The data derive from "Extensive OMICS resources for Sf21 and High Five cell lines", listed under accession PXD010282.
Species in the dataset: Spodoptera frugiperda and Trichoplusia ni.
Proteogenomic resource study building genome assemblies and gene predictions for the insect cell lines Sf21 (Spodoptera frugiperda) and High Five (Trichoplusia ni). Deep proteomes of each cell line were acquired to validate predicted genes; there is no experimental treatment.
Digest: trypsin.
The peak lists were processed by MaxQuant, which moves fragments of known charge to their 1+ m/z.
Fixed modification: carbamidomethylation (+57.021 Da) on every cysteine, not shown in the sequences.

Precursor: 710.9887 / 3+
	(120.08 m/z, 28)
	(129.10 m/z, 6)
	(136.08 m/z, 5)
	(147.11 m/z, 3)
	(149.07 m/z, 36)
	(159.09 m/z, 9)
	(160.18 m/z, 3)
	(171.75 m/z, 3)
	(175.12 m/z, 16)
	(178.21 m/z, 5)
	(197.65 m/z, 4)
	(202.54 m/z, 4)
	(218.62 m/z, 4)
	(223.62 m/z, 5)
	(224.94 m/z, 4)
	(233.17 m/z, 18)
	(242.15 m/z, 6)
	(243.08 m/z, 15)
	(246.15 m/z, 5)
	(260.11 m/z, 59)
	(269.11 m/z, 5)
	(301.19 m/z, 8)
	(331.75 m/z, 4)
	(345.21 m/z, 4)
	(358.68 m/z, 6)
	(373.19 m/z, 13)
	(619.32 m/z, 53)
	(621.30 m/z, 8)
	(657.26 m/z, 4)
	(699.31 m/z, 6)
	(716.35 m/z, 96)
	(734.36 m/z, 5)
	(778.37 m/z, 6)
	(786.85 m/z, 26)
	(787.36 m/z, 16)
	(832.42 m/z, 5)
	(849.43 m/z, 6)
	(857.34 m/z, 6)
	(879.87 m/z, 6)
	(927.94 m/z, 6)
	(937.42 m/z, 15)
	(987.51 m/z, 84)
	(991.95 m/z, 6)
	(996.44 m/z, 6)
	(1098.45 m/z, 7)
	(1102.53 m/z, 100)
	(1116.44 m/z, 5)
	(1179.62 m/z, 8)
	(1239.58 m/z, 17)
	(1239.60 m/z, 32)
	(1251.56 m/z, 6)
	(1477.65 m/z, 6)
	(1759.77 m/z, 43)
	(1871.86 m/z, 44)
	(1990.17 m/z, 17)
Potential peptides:
1) MQLWSDMHN[+0.9840]GTIPNCVAR (high, 99%)
Modifications: deamidation on N9
Error: -0.1 ppm
Matched intensity: 56%
Bonds covered: 9 of 17
Observed mass: 2129.944 Da
Residues whose order the peaks leave open: M1-Q2, S5-M7, G10-I12, P13-V16
Matched peaks: 159.09 immonium W, 175.12 y1+, 242.15 internal QL, 243.08 b2-NH3+, 246.15 y2+, 260.11 b2+, 269.11 internal MH, 358.68 y6++, 373.19 b3+, 699.31 b12-H2O++, 716.35 y6+, 786.85 y14++, 879.87 y15++, 987.51 y9+, 991.95 y17-NH3++, 1102.53 y10+, 1239.58 y11+, 1871.86 y16+